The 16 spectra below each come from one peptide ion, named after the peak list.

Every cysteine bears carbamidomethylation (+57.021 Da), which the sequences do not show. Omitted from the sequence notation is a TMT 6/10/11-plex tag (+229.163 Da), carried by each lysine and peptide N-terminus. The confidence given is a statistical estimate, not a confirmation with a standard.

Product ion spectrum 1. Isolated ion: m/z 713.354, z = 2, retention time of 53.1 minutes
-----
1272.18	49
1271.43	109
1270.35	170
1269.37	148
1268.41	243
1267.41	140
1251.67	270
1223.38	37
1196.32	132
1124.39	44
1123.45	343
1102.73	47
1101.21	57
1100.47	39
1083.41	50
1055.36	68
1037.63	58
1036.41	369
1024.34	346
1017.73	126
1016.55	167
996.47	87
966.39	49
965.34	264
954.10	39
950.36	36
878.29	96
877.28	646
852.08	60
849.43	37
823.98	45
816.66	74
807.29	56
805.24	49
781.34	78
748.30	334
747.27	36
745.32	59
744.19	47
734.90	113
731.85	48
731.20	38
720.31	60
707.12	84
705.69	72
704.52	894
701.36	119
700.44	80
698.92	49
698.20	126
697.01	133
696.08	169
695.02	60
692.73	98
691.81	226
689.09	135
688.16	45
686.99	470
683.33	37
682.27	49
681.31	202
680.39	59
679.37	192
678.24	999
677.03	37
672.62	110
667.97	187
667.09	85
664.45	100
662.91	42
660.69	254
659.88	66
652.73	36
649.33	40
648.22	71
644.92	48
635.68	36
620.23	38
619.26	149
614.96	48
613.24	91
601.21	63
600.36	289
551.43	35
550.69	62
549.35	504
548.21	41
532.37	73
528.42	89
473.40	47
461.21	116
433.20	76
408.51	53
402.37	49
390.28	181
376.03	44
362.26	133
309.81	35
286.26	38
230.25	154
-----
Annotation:
- y4, 549.35
- y5, 678.24
- y6, 807.29
- y8, 965.34
- y9, 1036.41
- b2, 461.21
- b3, 548.21
- b4, 619.26
- b5, 748.30
- b6, 877.28
- b7, 1024.34
- b8, 1123.45
- a1, 362.26
- a2, 433.20
- a5, 720.31
- p-H2O++, 704.52
- b4 13C, 620.23
- y5 13C, 679.37
- y8 13C, 966.39
- b8 13C, 1124.39
Peptide matches:
- CASAEEFVQR: 99%
Formula: C57[13C]4H97N16[15N]O20S
Bonds covered: 8 of 9
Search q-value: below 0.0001

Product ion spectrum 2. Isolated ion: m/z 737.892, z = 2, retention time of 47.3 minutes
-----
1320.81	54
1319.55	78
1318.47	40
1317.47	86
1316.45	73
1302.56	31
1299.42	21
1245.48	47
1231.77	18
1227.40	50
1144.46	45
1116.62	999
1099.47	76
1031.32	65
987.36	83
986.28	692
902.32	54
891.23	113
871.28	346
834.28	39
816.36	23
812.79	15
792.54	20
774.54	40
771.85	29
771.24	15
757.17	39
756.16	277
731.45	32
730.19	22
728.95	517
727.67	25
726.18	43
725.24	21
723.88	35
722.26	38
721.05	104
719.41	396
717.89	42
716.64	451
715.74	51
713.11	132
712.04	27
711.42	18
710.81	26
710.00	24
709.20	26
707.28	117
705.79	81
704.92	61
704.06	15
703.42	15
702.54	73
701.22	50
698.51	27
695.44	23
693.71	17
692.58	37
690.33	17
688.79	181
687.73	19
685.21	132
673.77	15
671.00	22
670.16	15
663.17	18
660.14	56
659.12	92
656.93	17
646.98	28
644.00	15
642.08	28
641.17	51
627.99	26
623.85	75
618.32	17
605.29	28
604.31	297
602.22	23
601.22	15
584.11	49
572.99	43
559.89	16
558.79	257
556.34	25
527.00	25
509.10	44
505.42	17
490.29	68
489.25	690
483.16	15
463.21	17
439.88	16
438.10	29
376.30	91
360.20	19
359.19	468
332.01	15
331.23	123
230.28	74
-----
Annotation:
- y1, 376.30
- y2, 489.25
- y3, 604.31
- y4, 719.41
- y5, 834.28
- y6, 891.23
- y8, 1116.62
- y8++, 558.79
- b1, 359.19
- b3, 584.11
- b4, 641.17
- b5, 756.16
- b6, 871.28
- b7, 986.28
- y5-H2O, 816.36
- b2-H2O, 438.10
- a1, 331.23
- a3, 556.34
- p-H2O++, 728.95
- b1 13C, 360.20
- y2 13C, 490.29
- y3 13C, 605.29
- b4 13C, 642.08
- b5 13C, 757.17
- b7 13C, 987.36
Peptide matches:
- EPQGDDDLK: 99%
Formula: C57[13C]8H105N13[15N]2O23
Bonds covered: 7 of 8
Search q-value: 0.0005
Protein match: Transcriptional adapter 1 (Tada1, Q99LM9)

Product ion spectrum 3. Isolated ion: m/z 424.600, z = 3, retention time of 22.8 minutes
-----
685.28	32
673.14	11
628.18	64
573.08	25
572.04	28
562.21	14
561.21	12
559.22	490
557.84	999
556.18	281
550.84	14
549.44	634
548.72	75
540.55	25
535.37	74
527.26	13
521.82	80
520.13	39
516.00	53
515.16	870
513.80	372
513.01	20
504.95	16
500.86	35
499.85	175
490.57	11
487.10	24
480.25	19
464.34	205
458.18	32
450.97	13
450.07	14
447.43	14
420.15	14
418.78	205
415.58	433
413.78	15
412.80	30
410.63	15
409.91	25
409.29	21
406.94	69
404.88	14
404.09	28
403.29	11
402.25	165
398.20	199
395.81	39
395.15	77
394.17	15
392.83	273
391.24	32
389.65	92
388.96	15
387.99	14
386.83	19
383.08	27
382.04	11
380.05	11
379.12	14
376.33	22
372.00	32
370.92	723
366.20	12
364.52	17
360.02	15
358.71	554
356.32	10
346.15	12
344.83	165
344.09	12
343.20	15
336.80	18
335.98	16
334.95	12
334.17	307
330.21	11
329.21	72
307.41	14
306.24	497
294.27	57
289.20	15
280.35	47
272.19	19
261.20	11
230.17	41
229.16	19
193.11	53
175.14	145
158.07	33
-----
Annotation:
- y1, 175.14
- y3, 344.83
- y4++, 230.17
- y5, 556.18
- y6, 685.28
- b2++, 358.71
- b4++, 464.34
- b5++, 513.80
- b6++, 549.44
- a1, 559.22
- p-H2O+++, 418.78
Peptide matches:
- KEPNVAR: 99%
Formula: C50[13C]8H100N14[15N]2O15
Bonds covered: 6 of 6
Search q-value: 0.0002
Protein match: Sphingomyelin phosphodiesterase (Smpd1, Q04519)

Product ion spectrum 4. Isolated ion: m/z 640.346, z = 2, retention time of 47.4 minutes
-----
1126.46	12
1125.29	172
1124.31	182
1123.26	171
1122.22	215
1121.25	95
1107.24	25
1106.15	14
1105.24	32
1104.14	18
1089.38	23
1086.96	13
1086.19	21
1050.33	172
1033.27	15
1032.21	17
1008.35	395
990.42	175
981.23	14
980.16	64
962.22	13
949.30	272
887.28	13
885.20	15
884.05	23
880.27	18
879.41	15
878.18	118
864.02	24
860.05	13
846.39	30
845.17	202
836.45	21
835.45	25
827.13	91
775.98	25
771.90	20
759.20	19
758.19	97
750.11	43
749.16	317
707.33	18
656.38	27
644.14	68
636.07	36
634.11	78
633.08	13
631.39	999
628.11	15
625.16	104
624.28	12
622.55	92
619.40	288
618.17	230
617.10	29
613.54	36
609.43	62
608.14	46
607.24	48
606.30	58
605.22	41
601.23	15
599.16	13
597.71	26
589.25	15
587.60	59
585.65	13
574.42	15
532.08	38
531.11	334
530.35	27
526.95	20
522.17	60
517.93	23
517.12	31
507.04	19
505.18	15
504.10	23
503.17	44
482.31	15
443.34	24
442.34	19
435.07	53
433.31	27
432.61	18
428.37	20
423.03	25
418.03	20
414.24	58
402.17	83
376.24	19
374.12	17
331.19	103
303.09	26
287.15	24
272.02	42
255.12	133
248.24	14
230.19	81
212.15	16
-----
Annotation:
- y2, 272.02
- y3, 435.07
- y4, 522.17
- y5, 636.07
- y6, 749.16
- y7, 878.18
- y8, 949.30
- b1, 331.19
- b2, 402.17
- b3, 531.11
- b4, 644.14
- b5, 758.19
- b6, 845.17
- b7, 1008.35
- y2-NH3, 255.12
- y5-H2O, 618.17
- b6-H2O, 827.13
- b7-H2O, 990.42
- a1, 303.09
- a3, 503.17
- p-H2O++, 631.39
- b3 13C, 532.08
- y6 13C, 750.11
- b5 13C, 759.20
Peptide matches:
- TAELNSYPR: 99%
Formula: C53[13C]4H91N14[15N]O18
Bonds covered: 7 of 8
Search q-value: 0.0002
Protein match: Kinase suppressor of Ras 1 (Ksr1, Q61097)

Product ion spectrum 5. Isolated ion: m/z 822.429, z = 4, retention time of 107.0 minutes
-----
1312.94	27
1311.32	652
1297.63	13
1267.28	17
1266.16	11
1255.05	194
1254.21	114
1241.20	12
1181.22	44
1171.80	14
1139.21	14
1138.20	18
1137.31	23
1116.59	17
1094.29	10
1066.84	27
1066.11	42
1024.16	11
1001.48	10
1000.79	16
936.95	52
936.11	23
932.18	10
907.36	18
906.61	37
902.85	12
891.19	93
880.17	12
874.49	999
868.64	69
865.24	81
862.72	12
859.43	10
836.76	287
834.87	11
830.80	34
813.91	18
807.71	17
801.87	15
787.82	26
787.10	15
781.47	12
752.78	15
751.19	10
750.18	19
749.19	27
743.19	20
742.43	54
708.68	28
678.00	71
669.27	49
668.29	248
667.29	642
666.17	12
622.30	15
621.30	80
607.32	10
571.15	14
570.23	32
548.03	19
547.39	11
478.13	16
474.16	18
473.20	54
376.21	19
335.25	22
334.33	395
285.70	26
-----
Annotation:
- y2, 473.20
- y3, 570.23
- y3++, 285.70
- y4, 667.29
- y4++, 334.33
- b15++, 1066.11
- b18++, 1254.21
- y2 13C, 474.16
- y3 13C, 571.15
- y4 13C, 668.29
Peptide matches:
- TFPVQEYFLEDCIQMTQFIPPPK: 90%
Formula: C148[13C]8H234N30[15N]2O41S2
Bonds covered: 5 of 22
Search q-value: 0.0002
Protein match: ATP-dependent RNA helicase A (Dhx9, O70133)

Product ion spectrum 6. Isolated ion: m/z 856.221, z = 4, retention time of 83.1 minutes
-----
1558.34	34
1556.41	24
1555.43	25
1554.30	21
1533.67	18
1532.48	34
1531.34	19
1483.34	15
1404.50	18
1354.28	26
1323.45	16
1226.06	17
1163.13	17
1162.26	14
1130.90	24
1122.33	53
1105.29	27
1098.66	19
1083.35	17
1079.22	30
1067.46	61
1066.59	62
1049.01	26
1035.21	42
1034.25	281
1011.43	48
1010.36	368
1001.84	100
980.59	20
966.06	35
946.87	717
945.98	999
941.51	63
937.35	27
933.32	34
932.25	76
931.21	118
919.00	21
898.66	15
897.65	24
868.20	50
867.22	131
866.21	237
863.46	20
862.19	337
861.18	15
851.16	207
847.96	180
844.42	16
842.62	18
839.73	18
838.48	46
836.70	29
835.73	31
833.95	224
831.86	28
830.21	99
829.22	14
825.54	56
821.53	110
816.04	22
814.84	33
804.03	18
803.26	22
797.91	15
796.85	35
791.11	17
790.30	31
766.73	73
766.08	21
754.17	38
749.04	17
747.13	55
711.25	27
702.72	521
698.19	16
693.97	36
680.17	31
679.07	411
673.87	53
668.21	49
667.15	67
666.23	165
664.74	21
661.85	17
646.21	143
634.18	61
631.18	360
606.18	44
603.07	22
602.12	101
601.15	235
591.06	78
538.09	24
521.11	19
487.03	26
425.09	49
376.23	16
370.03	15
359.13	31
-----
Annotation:
- y5, 803.26
- y14++, 833.95
- y16++, 945.98
- y16+++, 631.18
- y17++, 1010.36
- y18++, 1066.59
- b3, 601.15
- b6, 866.21
- b8, 1034.25
- y1-NH3, 359.13
- y2-H2O, 487.03
- b3 13C, 602.12
- b6 13C, 867.22
- b8 13C, 1035.21
Peptide matches:
- NQEPPAPAQQLQPQPAAVQGLEPARAEK: 99%
Formula: C144[13C]8H247N41[15N]2O46
Bonds covered: 8 of 27
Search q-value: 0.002
Protein match: Putative divalent cation/proton antiporter TMEM165 (Tmem165, P52875)

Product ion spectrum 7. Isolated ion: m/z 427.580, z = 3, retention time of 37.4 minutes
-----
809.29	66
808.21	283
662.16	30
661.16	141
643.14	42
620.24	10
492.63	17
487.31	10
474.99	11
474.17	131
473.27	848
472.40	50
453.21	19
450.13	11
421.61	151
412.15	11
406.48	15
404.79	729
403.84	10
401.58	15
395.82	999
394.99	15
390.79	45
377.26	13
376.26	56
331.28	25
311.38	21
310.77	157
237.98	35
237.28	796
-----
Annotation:
- y1, 376.26
- y2, 473.27
- y2++, 237.28
- y3++, 310.77
- b5, 661.16
- b5++, 331.28
- b6, 808.21
- b6++, 404.79
- b5-H2O, 643.14
- b6-H2O++, 395.82
- p-H2O+++, 421.61
- y1 13C, 377.26
- y2 13C, 474.17
- b5 13C, 662.16
- b6 13C, 809.29
Peptide matches:
- SGDATFPK: 85%
Formula: C52[13C]8H95N11[15N]2O17
Bonds covered: 3 of 7
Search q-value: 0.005

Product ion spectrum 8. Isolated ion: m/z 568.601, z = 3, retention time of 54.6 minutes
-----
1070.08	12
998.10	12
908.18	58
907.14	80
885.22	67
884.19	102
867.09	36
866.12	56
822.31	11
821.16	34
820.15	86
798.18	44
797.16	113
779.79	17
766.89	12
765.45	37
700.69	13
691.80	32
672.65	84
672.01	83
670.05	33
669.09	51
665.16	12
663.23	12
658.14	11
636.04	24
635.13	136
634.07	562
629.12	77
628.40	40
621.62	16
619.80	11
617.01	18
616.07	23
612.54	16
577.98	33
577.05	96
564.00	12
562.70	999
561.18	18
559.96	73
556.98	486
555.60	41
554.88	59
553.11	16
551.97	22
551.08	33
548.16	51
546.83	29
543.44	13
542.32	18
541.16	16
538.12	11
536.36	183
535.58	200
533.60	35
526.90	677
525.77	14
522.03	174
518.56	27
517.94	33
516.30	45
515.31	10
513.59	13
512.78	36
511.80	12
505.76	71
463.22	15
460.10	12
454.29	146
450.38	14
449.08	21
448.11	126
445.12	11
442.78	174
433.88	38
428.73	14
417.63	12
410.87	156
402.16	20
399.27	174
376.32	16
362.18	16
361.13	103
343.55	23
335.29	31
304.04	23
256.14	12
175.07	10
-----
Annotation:
- y2, 304.04
- y3, 361.13
- y4, 448.11
- y5, 577.05
- y6, 634.07
- y7, 820.15
- y7++, 410.87
- y8, 907.14
- y8++, 454.29
- b2, 522.03
- b3, 669.09
- b4, 797.16
- b4++, 399.27
- b5, 884.19
- b5++, 442.78
- b6++, 535.58
- b9++, 672.65
- y6-H2O, 616.07
- b6-H2O++, 526.90
- p-H2O+++, 562.70
- y3 13C, 362.18
- y4 13C, 449.08
- y5 13C, 577.98
- y6 13C, 635.13
- b4 13C, 798.18
- y7 13C, 821.16
- b5 13C, 885.22
- y8 13C, 908.18
Peptide matches:
- EYFQSWGESGER: 99%
Formula: C73[13C]4H107N18[15N]O25
Bonds covered: 9 of 11
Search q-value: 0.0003
Protein match: Lanosterol 14-alpha demethylase (Cyp51a1, Q8K0C4)

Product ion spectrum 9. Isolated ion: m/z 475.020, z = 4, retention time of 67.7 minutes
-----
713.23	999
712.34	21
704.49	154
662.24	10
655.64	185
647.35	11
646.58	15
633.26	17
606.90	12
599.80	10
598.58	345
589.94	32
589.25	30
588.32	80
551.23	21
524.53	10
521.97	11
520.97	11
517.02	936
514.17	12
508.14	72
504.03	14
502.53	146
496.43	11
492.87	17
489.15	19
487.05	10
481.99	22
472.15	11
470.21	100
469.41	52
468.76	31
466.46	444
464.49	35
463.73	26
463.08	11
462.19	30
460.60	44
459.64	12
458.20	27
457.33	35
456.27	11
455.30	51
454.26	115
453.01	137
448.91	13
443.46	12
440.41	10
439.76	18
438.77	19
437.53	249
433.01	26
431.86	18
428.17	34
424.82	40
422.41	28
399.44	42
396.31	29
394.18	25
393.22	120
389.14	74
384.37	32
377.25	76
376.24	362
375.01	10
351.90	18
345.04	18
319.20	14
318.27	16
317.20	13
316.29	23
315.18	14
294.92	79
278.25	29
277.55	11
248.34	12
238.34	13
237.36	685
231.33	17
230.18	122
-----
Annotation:
- y1, 376.24
- y2++, 237.36
- y3, 588.32
- b5++, 453.01
- b6++, 517.02
- b7++, 598.58
- b8++, 655.64
- b9++, 713.23
- y1 13C, 377.25
- y3 13C, 589.25
Peptide matches:
- REYLLQYNDPK: 95%
Formula: C81[13C]8H139N19[15N]2O24
Bonds covered: 6 of 10
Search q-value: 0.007
Protein match: NADH dehydrogenase [ubiquinone] 1 beta subcomplex subunit 4 (Ndufb4, Q9CQC7)

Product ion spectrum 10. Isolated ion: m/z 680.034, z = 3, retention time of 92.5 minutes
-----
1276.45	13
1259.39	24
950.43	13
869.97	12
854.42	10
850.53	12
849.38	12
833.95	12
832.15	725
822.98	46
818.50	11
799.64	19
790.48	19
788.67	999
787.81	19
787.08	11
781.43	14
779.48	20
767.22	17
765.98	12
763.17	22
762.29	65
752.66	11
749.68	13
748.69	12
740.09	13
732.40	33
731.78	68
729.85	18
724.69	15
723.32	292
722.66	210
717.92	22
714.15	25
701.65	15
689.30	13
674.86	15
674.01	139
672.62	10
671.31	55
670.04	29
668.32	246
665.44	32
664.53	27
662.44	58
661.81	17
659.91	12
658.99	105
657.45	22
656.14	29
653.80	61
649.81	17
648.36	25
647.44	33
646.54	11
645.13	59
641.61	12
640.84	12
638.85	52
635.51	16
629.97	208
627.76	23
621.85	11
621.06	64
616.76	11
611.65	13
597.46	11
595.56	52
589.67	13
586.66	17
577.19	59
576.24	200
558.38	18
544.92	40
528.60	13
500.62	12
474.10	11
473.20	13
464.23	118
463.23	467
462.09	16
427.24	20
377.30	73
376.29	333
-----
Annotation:
- y1, 376.29
- y2, 463.23
- y3, 576.24
- y4, 762.29
- b8++, 544.92
- b10++, 638.85
- b11++, 731.78
- b12++, 788.67
- b13++, 832.15
- b10-H2O++, 629.97
- b11-H2O++, 722.66
- b13-H2O++, 822.98
- p-H2O+++, 674.01
- y1 13C, 377.30
- y2 13C, 464.23
- y3 13C, 577.19
- y4 13C, 763.17
Peptide matches:
- VQSQESEATSWLSK: 99%
Formula: C83[13C]8H146N20[15N]2O30
Bonds covered: 5 of 13
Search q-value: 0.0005
Protein match: Synaptojanin-1 (Synj1, Q8CHC4)

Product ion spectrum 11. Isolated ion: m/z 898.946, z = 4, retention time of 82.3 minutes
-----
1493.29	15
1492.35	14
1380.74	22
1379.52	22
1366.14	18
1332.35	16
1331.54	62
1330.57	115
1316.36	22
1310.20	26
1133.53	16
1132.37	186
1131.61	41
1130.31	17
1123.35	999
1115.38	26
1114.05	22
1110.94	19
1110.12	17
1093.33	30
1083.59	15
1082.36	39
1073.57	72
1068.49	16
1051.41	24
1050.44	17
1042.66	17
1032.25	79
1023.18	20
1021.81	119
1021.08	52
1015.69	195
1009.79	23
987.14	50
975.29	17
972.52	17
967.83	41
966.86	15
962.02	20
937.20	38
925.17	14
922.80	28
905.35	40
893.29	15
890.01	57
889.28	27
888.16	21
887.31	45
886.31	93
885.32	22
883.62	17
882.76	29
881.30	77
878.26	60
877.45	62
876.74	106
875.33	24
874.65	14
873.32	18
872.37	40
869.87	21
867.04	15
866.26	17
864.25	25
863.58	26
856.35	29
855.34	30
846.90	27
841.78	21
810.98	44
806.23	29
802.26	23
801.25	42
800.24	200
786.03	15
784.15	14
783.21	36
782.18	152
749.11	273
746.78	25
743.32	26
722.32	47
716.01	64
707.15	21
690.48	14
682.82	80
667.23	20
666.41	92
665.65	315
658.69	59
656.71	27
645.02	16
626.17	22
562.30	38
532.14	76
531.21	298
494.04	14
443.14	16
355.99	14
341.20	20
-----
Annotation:
- y5, 531.21
- y10, 1330.57
- y10++, 665.65
- y16++, 987.14
- b6, 806.23
- b8, 1123.35
- b18++, 1132.37
- y5 13C, 532.14
- y10 13C, 1331.54
Peptide matches:
- GGVYAEMWQLQQQGQETVPEESKPQDTA: 90%
Formula: C150[13C]8H244N38[15N]2O53S
Bonds covered: 5 of 27
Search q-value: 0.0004
Protein match: ATP-binding cassette sub-family B member 6 (Abcb6, Q9DC29)

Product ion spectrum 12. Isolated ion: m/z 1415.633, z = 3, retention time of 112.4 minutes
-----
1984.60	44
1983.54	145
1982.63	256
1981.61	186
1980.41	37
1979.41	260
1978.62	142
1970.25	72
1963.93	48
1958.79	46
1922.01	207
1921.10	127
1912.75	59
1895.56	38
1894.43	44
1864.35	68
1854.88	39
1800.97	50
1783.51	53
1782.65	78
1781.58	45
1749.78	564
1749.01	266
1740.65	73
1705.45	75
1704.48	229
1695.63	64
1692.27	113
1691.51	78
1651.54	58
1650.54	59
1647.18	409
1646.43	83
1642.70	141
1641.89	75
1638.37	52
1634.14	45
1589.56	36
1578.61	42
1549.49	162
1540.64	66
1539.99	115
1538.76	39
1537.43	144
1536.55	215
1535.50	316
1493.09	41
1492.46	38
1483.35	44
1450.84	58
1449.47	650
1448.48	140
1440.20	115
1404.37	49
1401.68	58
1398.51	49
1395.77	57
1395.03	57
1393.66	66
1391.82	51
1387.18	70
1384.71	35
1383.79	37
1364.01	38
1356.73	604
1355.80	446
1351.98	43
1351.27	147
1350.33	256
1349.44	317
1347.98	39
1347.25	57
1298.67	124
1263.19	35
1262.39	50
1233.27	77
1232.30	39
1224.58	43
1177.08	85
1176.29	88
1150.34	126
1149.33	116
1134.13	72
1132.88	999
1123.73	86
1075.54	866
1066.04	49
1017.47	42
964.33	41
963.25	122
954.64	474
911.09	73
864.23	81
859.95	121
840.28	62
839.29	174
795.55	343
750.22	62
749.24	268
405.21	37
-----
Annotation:
- y6, 749.24
- y7, 864.23
- y8, 963.25
- y9, 1149.33
- y10, 1262.39
- y11, 1349.44
- y13, 1535.50
- y14, 1650.54
- y15, 1781.58
- y17, 1981.61
- y26++, 1646.43
- b5, 839.29
- b9, 1589.56
- b9++, 795.55
- b10++, 859.95
- b13++, 1017.47
- b15++, 1132.88
- b16++, 1176.29
- b19++, 1355.80
- b21++, 1448.48
- b26++, 1749.01
- b29++, 1921.10
- b30++, 1978.62
- b23-H2O++ or b23-NH3++, 1539.99
- y6 13C, 750.22
- b5 13C, 840.28
- y8 13C, 964.33
- y10 13C, 1263.19
- y11 13C, 1350.33
- y13 13C, 1536.55
- y14 13C, 1651.54
- y17 13C, 1982.63
Peptide matches:
- TETYDDYKDETTIDDSIMDADSLWVDTQDDDR: 99%
Formula: C173[13C]8H272N40[15N]2O73S
Bonds covered: 18 of 31
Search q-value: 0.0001
Protein match: Microtubule-associated protein 2 (Map2, P20357)

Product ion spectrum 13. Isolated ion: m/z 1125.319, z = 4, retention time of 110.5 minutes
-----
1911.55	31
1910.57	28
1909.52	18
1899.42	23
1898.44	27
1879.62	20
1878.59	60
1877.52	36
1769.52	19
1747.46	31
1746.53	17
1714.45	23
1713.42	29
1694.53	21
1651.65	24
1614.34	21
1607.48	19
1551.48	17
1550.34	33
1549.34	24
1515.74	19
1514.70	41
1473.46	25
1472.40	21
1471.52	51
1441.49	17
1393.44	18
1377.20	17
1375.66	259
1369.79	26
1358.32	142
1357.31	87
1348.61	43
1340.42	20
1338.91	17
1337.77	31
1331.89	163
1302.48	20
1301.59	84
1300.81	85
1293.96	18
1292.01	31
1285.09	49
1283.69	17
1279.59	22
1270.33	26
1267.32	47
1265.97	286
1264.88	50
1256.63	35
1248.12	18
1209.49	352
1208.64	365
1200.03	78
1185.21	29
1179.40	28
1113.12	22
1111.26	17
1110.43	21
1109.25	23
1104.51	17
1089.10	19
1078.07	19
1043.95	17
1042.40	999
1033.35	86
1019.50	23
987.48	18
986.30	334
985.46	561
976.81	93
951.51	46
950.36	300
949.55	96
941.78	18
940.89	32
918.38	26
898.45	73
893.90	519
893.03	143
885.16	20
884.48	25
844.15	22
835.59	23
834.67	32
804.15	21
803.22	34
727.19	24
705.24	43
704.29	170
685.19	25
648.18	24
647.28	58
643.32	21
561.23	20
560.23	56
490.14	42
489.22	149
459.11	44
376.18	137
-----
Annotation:
- y1, 376.18
- y2, 489.22
- y3, 560.23
- y4, 647.28
- y5, 704.29
- y7, 918.38
- y10, 1179.40
- y20++, 1208.64
- y22++, 1300.81
- y23++, 1357.31
- b2, 459.11
- b4, 685.19
- b6, 898.45
- b11, 1471.52
- b14++, 893.90
- b15++, 950.36
- b29++, 1747.46
- b16++ or a7, 985.46
- a8 or b17++, 1042.40
- y2 13C, 490.14
- y3 13C, 561.23
- y4 13C, 648.18
- y5 13C, 705.24
- b11 13C, 1472.40
Peptide matches:
- TQPENVDGNTWSQVIALYPTLVECITCSSSDVGSALK: 99%
Formula: C189[13C]8H315N47[15N]2O66S2
Bonds covered: 15 of 36
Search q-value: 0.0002
Protein match: Protein MON2 homolog (Mon2, Q80TL7)

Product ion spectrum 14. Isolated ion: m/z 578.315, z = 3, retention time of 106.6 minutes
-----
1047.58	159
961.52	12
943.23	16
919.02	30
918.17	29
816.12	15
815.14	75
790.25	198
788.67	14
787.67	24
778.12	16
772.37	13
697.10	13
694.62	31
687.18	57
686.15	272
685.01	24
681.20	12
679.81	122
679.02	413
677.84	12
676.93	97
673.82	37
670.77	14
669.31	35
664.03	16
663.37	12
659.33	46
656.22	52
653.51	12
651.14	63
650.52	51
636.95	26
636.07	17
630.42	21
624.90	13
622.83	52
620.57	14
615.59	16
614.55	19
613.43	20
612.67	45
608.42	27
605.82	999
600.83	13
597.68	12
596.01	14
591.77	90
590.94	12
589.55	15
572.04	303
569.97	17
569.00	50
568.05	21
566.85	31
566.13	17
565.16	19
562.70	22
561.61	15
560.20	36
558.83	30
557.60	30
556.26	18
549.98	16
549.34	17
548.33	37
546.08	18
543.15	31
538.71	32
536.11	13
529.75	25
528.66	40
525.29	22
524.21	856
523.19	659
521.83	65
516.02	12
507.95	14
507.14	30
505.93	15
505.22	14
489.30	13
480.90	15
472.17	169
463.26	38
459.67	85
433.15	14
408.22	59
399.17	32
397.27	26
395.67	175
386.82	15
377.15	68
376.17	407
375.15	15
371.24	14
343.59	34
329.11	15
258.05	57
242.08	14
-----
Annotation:
- y1, 376.17
- y2, 523.19
- y3, 686.15
- y4, 815.14
- y5++, 472.17
- y6++, 528.66
- b5, 676.93
- b6, 790.25
- b6++, 395.67
- b7, 918.17
- b7++, 459.67
- b8, 1047.58
- b8++, 524.21
- b9++, 605.82
- b10++, 679.02
- p-H2O+++, 572.04
- y1 13C, 377.15
- b5 13C, 677.84
- y3 13C, 687.18
- y4 13C, 816.12
Peptide matches:
- DFGGAIQEYFK: 99%
Formula: C76[13C]8H123N15[15N]2O22
Bonds covered: 6 of 10
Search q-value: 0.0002
Protein match: tRNA (guanine(6)-N(2))-methyltransferase THUMP3 (Thumpd3, P97770)

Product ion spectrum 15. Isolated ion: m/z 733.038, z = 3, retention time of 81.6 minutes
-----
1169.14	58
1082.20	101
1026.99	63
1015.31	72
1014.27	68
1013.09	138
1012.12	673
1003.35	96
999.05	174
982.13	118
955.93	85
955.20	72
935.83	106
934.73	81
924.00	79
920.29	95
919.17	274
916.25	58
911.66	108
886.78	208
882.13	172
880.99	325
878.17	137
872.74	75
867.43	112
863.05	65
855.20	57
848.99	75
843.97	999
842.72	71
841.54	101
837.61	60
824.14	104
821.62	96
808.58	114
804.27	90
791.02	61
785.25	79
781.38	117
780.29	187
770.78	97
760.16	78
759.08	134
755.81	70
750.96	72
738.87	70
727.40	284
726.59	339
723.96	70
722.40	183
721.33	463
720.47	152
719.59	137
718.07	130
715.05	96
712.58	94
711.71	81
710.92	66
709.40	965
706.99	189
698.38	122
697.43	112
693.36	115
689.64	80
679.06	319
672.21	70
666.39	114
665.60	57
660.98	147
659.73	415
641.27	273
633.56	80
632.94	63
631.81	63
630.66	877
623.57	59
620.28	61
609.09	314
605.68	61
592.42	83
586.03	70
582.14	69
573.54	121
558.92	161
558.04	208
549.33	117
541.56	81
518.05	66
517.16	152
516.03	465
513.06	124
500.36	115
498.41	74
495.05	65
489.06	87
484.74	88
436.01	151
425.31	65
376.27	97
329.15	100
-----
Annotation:
- y4, 516.03
- y6, 759.08
- y7, 919.17
- y8, 1082.20
- y8++, 541.56
- y9++, 592.42
- y10++, 665.60
- y11++, 709.40
- y16++, 934.73
- b1, 329.15
- b3, 513.06
- b6, 780.29
- b7, 867.43
- b13++, 841.54
- b16++, 1012.12
- b3-H2O, 495.05
- b9-H2O++, 549.33
- b10-H2O++, 630.66
- b14-H2O++, 880.99
- y4 13C, 517.16
- y6 13C, 760.16
- b6 13C, 781.38
- y7 13C, 920.29
Peptide matches:
- VPSPGISFTYCENPMIR: 99%
Formula: C95[13C]4H154N23[15N]O28S2
Bonds covered: 10 of 16
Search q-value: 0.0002

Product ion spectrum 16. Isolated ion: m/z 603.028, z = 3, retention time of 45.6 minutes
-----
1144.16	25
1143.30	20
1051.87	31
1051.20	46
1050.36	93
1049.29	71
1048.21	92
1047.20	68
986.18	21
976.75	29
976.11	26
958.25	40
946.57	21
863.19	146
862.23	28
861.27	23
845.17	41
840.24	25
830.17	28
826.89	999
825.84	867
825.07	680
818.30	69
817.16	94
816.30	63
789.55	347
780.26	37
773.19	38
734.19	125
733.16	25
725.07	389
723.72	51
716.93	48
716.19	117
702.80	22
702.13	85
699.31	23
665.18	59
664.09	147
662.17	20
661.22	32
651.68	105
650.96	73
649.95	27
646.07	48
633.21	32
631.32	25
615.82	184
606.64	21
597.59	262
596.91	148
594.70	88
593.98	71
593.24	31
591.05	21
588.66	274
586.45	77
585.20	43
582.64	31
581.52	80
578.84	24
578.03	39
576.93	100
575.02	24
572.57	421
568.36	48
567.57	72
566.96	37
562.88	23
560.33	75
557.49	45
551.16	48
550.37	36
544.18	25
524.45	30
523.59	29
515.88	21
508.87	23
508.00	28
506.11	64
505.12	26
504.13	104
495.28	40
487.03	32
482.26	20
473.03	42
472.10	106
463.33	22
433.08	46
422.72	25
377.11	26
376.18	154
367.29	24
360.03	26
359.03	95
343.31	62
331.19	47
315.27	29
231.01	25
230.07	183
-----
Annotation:
- y1, 376.18
- y6++, 572.57
- y7++, 615.82
- y8++, 651.68
- y9++, 725.07
- b1, 359.03
- b2, 506.11
- b3, 576.93
- b4, 664.09
- p-H2O+++, 596.91
- b1 13C, 360.03
- y1 13C, 377.11
- b3 13C, 578.03
- b4 13C, 665.18
Peptide matches:
- EFASPGQQKK: 99%
Formula: C73[13C]12H138N17[15N]3O22
Bonds covered: 5 of 9
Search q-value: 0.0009
Protein match: Voltage-gated monoatomic cation channel TMEM109 (Tmem109, Q3UBX0)

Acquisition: Taxon: Mus musculus. Proteins were subjected to digestion with trypsin. Dissociation method: CID. Fragments were measured at unit resolution, so match them within 0.5 m/z.